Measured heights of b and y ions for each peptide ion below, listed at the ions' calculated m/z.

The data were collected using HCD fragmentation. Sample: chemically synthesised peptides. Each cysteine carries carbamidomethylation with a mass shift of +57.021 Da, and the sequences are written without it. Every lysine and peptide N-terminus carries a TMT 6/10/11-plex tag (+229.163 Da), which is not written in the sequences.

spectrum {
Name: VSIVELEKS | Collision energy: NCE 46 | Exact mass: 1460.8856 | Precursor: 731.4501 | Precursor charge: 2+
| ProductMz | int [%] | label |
| --- | --- | --- |
| 329.2386 | 51 | b1 |
| 416.2707 | 100 | b2 |
| 463.3078 | 23 | y2 |
| 529.3547 | 56 | b3 |
| 592.3503 | 13 | y3 |
| 628.4232 | 37 | b4 |
| 705.4344 | 15 | y4 |
| 757.4657 | 45 | b5 |
| 834.4770 | 10 | y5 |
| 870.5498 | 9 | b6 |
| 933.5454 | 6 | y6 |
| 999.5924 | 5 | b7 |
| 1046.6295 | 2 | y7 |
| 1133.6615 | 4 | y8 |
}

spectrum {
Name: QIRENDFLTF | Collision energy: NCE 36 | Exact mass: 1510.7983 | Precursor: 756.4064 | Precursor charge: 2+
| ProductMz | int [%] | label |
| --- | --- | --- |
| 166.0863 | 6 | y1 |
| 267.1339 | 6 | y2 |
| 358.2288 | 3 | b1 |
| 435.7534 | 2 | b5²⁺ |
| 471.3128 | 4 | b2 |
| 493.2668 | 55 | b6²⁺ |
| 566.8011 | 14 | b7²⁺ |
| 623.3431 | 10 | b8²⁺ |
| 673.8669 | 5 | b9²⁺ |
| 756.4565 | 100 | b4 |
| 985.5264 | 13 | b6 |
| 1132.5948 | 5 | b7 |
| 1154.5841 | 1 | y9 |
| 1245.6790 | 2 | b8 |
}

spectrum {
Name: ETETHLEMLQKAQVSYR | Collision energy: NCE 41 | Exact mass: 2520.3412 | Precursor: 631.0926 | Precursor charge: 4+
| ProductMz | int [%] | label |
| --- | --- | --- |
| 175.1190 | 38 | y1 |
| 359.2128 | 22 | b1 |
| 414.2085 | 58 | b5²⁺ |
| 425.2143 | 9 | y3 |
| 460.2605 | 20 | b2 |
| 470.7505 | 16 | b6²⁺ |
| 524.2827 | 9 | y4 |
| 535.2718 | 38 | b7²⁺ |
| 540.8218 | 11 | y7²⁺ |
| 589.3031 | 73 | b3 |
| 600.3306 | 4 | b11³⁺ |
| 600.7921 | 7 | b8²⁺ |
| 604.8511 | 22 | y8²⁺ |
| 611.3398 | 4 | y13³⁺ |
| 652.3413 | 7 | y5 |
| 661.3931 | 24 | y9²⁺ |
| 690.3508 | 100 | b4 |
| 723.3784 | 16 | y6 |
| 726.9133 | 31 | y10²⁺ |
| 791.4346 | 58 | y11²⁺ |
| 827.4097 | 16 | b5 |
| 847.9767 | 44 | y12²⁺ |
}

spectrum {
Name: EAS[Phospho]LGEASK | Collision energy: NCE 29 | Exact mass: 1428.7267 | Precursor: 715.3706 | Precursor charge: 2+
| ProductMz | int [%] | label |
| --- | --- | --- |
| 359.2128 | 80 | b1 |
| 376.2757 | 67 | y1 |
| 430.2499 | 62 | b2 |
| 463.3078 | 54 | y2 |
| 534.3448 | 81 | y3 |
| 597.2483 | 7 | b3 |
| 663.3875 | 30 | y4 |
| 720.4089 | 100 | y5 |
| 767.3538 | 9 | b5 |
| 833.4930 | 91 | y6 |
| 896.3964 | 21 | b6 |
| 967.4335 | 11 | b7 |
| 1000.4913 | 10 | y7 |
}

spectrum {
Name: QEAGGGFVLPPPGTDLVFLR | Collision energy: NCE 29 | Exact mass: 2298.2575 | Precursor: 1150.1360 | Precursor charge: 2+
| ProductMz | int [%] | label |
| --- | --- | --- |
| 175.1190 | 4 | y1 |
| 358.2288 | 7 | b1 |
| 487.2714 | 11 | b2 |
| 558.3085 | 7 | b3 |
| 615.3300 | 4 | b4 |
| 647.4239 | 18 | y5 |
| 672.3514 | 4 | b5 |
| 729.3729 | 4 | b6 |
| 876.4413 | 18 | b7 |
| 975.5097 | 39 | b8 |
| 1017.5728 | 7 | y9 |
| 1088.5938 | 93 | b9 |
| 1114.6255 | 14 | y10 |
| 1185.6465 | 4 | b10 |
| 1211.6783 | 100 | y11 |
| 1324.7623 | 18 | y12 |
| 1423.8308 | 7 | y13 |
| 1741.9636 | 7 | y17 |
| 1813.0007 | 7 | y18 |
}

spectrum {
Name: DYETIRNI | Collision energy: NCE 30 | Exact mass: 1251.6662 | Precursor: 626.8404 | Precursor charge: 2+
| ProductMz | int [%] | label |
| --- | --- | --- |
| 132.1019 | 3 | y1 |
| 246.1448 | 15 | y2 |
| 345.1971 | 64 | b1 |
| 402.2459 | 6 | y3 |
| 504.2716 | 100 | b6²⁺ |
| 508.2605 | 9 | b2 |
| 515.3300 | 6 | y4 |
| 561.2931 | 51 | b7²⁺ |
| 616.3777 | 33 | y5 |
| 637.3031 | 49 | b3 |
| 738.3508 | 40 | b4 |
| 745.4203 | 11 | y6 |
| 851.4348 | 26 | b5 |
| 908.4836 | 49 | y7 |
}

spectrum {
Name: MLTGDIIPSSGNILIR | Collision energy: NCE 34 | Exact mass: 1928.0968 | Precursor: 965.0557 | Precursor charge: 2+
| ProductMz | int [%] | label |
| --- | --- | --- |
| 175.1190 | 35 | y1 |
| 288.2030 | 4 | y2 |
| 361.2107 | 72 | b1 |
| 401.2871 | 5 | y3 |
| 474.2948 | 52 | b2 |
| 514.3712 | 5 | y4 |
| 575.3424 | 30 | b3 |
| 628.4141 | 2 | y5 |
| 632.3639 | 10 | b4 |
| 685.4355 | 4 | y6 |
| 747.3909 | 100 | b5 |
| 772.4676 | 5 | y7 |
| 859.4996 | 7 | y8 |
| 860.4749 | 55 | b6 |
| 973.5590 | 100 | b7 |
| 1069.6365 | 27 | y10 |
| 1070.6117 | 9 | b8 |
| 1157.6438 | 2 | b9 |
| 1182.7205 | 55 | y11 |
| 1244.6758 | 2 | b10 |
| 1297.7474 | 7 | y12 |
| 1301.6973 | 1 | b11 |
| 1354.7689 | 21 | y13 |
| 1415.7402 | 3 | b12 |
| 1455.8165 | 27 | y14 |
| 1528.8242 | 3 | b13 |
| 1568.9006 | 15 | y15 |
| 1641.9083 | 2 | b14 |
| 1754.9924 | 3 | b15 |
}

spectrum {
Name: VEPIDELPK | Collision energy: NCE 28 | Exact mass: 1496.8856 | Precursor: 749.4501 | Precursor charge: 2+
| ProductMz | int [%] | label |
| --- | --- | --- |
| 329.2386 | 43 | b1 |
| 376.2757 | 6 | y1 |
| 458.2812 | 99 | b2 |
| 473.3285 | 100 | y2 |
| 520.8131 | 2 | y7²⁺ |
| 555.3340 | 3 | b3 |
| 585.3344 | 2 | y8²⁺ |
| 586.4125 | 17 | y3 |
| 668.4180 | 8 | b4 |
| 715.4551 | 45 | y4 |
| 783.4450 | 53 | b5 |
| 830.4821 | 8 | y5 |
| 912.4876 | 18 | b6 |
| 943.5662 | 2 | y6 |
| 1025.5717 | 22 | b7 |
| 1040.6189 | 37 | y7 |
| 1169.6615 | 10 | y8 |
}

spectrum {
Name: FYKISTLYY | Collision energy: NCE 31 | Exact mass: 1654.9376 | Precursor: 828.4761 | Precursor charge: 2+
| ProductMz | int [%] | label |
| --- | --- | --- |
| 182.0812 | 1 | y1 |
| 345.1445 | 6 | y2 |
| 377.2386 | 7 | b1 |
| 505.8256 | 12 | b4²⁺ |
| 540.3019 | 4 | b2 |
| 549.3416 | 17 | b5²⁺ |
| 599.8654 | 59 | b6²⁺ |
| 656.4075 | 100 | b7²⁺ |
| 737.9391 | 72 | b8²⁺ |
| 897.5599 | 5 | b3 |
| 1010.6439 | 4 | b4 |
| 1097.6759 | 5 | b5 |
| 1116.6503 | 4 | y7 |
| 1198.7236 | 5 | b6 |
| 1279.7135 | 7 | y8 |
| 1311.8077 | 4 | b7 |
}

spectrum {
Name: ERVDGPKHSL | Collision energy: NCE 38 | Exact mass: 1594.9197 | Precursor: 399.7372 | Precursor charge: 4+
| ProductMz | int [%] | label |
| --- | --- | --- |
| 110.0706 | 99 | imm. H |
| 132.1019 | 16 | y1 |
| 219.1339 | 15 | y2 |
| 258.1606 | 13 | b2²⁺ |
| 356.1928 | 3 | y3 |
| 359.2128 | 5 | b1 |
| 365.2083 | 100 | b4²⁺ |
| 393.7190 | 23 | b5²⁺ |
| 414.2520 | 86 | b7³⁺ |
| 434.2661 | 3 | y6²⁺ |
| 442.2454 | 7 | b6²⁺ |
| 459.9383 | 11 | b8³⁺ |
| 620.8743 | 3 | b7²⁺ |
| 729.4092 | 5 | b4 |
| 786.4307 | 2 | b5 |
| 883.4835 | 2 | b6 |
}

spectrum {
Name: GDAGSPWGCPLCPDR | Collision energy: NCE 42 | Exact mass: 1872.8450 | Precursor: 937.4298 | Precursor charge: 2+
| ProductMz | int [%] | label |
| --- | --- | --- |
| 175.1190 | 90 | y1 |
| 287.1917 | 20 | b1 |
| 387.1987 | 29 | y3 |
| 402.2186 | 100 | b2 |
| 473.2557 | 20 | b3 |
| 530.2772 | 36 | b4 |
| 547.2293 | 12 | y4 |
| 617.3092 | 62 | b5 |
| 714.3620 | 5 | b6 |
| 757.3661 | 23 | y6 |
| 900.4413 | 9 | b7 |
| 917.3968 | 4 | y7 |
| 957.4628 | 13 | b8 |
| 974.4183 | 11 | y8 |
| 1117.4934 | 9 | b9 |
| 1257.5503 | 10 | y10 |
| 1401.6038 | 3 | y12 |
| 1472.6410 | 9 | y13 |
}

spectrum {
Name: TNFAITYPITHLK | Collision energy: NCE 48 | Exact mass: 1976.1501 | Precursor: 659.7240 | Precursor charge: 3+
| ProductMz | int [%] | label |
| --- | --- | --- |
| 313.7130 | 11 | y3²⁺ |
| 331.2179 | 11 | b1 |
| 364.2368 | 3 | y4²⁺ |
| 376.2757 | 66 | y1 |
| 445.2608 | 51 | b2 |
| 469.3052 | 2 | y6²⁺ |
| 489.3598 | 65 | y2 |
| 592.3292 | 77 | b3 |
| 626.4187 | 17 | y3 |
| 663.3663 | 100 | b4 |
| 727.4664 | 13 | y4 |
| 776.4504 | 33 | b5 |
| 840.5505 | 2 | y5 |
| 877.4981 | 16 | b6 |
| 937.6032 | 3 | y6 |
| 1040.5614 | 2 | b7 |
}